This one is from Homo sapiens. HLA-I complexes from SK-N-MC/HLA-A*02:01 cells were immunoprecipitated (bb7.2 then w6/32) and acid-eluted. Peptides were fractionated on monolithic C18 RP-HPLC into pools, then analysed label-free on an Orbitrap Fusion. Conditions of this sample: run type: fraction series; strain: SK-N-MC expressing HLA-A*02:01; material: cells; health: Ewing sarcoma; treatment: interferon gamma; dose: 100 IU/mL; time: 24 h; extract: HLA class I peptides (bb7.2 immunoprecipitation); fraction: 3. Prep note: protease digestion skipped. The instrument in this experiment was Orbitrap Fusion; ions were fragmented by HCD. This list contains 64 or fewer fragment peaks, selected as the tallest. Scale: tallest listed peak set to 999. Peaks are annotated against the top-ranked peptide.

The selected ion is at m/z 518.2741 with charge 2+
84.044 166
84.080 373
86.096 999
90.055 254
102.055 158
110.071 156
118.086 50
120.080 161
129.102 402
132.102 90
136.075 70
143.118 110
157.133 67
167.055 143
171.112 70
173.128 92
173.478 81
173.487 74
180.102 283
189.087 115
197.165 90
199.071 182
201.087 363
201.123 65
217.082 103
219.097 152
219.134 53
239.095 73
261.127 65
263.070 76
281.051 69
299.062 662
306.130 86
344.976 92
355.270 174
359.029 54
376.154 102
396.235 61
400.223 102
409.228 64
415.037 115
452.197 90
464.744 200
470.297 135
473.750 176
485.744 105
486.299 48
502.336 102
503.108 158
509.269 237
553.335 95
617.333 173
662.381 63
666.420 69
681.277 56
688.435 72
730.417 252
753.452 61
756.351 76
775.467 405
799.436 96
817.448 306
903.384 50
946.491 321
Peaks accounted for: y1 +A (90.055), y2 +E (219.097), y3 +S (306.130), y6 +DM(ox)L (681.277), b3 +KLI (355.270), b4 +D (470.297), b5 +M(ox) (617.333), b6 +L (730.417), b7 +S (817.448), b7^2 (409.228), b8 +E (946.491), b8^2 (473.750), y2-H2O (201.087), b5-CH4SO (553.335), b6-CH4SO (666.420), b7-CH4SO (753.452), b7-H2O (799.436), b7-H2O^2 (400.223), b8-H2O^2 (464.744), parent-H2O^2 (509.269), int(LS-CO) (173.128), int(SE-CO) (189.087), int(SE-H2O) (199.071), int(LS) (201.123), int(SE) (217.082), int(M(ox)L) (261.127), int(DM(ox)) (263.070), int(IDM(ox)) (376.154), imm(E-H2O) (84.044), imm(K-NH3) (84.080), imm(L/I) (86.096), imm(E) (102.055)
ID: KLIDM(ox)LSEA (0.99)
Elemental formula: C44H78N10O16S
Mass error: +1.8 ppm
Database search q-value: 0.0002
Source protein: Hydroxymethylglutaryl-CoA lyase, mitochondrial (HMGCL, P35914)
Protein positions: 58-66
Organism: Homo sapiens
Measured neutral mass: 1034.534 Da